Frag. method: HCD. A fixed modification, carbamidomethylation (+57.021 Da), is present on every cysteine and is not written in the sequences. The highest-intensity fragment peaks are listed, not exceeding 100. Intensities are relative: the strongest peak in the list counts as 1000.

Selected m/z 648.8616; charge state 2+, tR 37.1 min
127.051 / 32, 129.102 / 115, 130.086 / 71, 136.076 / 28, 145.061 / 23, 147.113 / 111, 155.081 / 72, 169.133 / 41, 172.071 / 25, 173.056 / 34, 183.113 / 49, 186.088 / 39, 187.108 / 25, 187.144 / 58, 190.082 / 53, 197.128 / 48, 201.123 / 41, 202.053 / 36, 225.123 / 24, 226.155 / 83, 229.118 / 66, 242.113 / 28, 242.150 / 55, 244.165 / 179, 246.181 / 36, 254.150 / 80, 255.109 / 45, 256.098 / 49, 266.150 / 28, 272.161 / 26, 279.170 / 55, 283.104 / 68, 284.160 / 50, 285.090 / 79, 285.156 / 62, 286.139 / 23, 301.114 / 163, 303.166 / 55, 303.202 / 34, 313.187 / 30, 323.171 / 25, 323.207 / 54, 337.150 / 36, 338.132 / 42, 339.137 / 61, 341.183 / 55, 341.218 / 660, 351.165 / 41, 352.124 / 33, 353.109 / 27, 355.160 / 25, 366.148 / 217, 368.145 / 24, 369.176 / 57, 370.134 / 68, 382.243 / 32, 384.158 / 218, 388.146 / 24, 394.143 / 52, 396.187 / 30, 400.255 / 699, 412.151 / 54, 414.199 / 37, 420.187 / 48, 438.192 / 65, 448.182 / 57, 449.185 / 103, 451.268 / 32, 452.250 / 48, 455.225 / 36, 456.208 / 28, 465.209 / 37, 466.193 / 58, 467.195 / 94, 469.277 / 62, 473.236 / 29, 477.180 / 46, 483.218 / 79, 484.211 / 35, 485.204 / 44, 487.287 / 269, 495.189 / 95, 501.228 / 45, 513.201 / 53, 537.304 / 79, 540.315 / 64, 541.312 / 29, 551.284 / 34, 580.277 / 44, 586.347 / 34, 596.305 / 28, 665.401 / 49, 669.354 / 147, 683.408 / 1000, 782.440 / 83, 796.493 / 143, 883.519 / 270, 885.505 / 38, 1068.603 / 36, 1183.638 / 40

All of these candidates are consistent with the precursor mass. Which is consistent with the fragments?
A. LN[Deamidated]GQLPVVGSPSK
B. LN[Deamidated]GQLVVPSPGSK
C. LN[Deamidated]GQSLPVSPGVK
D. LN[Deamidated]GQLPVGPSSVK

It is C, LN[Deamidated]GQSLPVSPGVK.

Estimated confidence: confident
Labelled peaks:
* 147.113 = y1 +K
* 246.181 = y2 +V
* 303.202 = y3 +G
* 400.255 = y4 +P
* 487.287 = y5 +S
* 683.408 = y7 +PV
* 796.493 = y8 +L
* 883.519 = y9 +S
* 1068.603 = y11 +GQ
* 1183.638 = y12 +N[Deamidated]
* 229.118 = b2 +LN[Deamidated]
* 286.139 = b3 +G
* 414.199 = b4 +Q
* 501.228 = b5 +S
* 129.102 = y1-H2O
* 130.086 = y1-NH3
* 382.243 = y4-H2O
* 469.277 = y5-H2O
* 665.401 = y7-H2O
* 396.187 = b4-H2O
* 483.218 = b5-H2O
* 596.305 = b6-H2O
* 201.123 = a2
* 473.236 = a5
* 242.113 = int(SPG)
* 254.150 = int(PGV)
* 266.150 = int(PVS-H2O)
* 284.160 = int(PVS)
* 301.114 = int(N[Deamidated]GQ)
* 341.183 = int(VSPG)
* 388.146 = int(N[Deamidated]GQS)
* 537.304 = int(PVSPGV)